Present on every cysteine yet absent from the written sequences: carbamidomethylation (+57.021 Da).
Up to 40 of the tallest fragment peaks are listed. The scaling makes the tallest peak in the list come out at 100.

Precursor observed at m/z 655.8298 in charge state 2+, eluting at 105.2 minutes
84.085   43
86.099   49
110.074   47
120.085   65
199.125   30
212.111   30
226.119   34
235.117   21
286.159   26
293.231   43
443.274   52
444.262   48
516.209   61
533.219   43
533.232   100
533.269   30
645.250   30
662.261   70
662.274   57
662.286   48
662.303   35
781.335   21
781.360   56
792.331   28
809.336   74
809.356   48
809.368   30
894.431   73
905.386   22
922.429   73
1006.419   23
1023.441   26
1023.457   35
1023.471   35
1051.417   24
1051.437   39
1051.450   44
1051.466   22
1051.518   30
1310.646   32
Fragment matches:
533.232 → b5
662.274 → b6 +E
809.336 → b7 +F
922.429 → b8 +L
1051.466 → b9 +E
516.209 → b5-NH3
645.250 → b6-NH3
894.431 → a8
1023.471 → a9
Interpretation: RSSSDEFLEIK (98%)
Mods: none
Chemical formula: C56H91N15O21
Mass error: -4.8 ppm
Intensity explained: 31%
Bonds covered: 5 of 10
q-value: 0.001
Residues whose order the peaks leave open: R1-D5, I10-K11

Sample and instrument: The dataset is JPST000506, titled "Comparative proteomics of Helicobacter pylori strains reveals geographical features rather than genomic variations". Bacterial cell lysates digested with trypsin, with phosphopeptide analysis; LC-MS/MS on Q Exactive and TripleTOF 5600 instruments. Experimental condition: organism: Helicobacter pylori. Digestion was done with trypsin.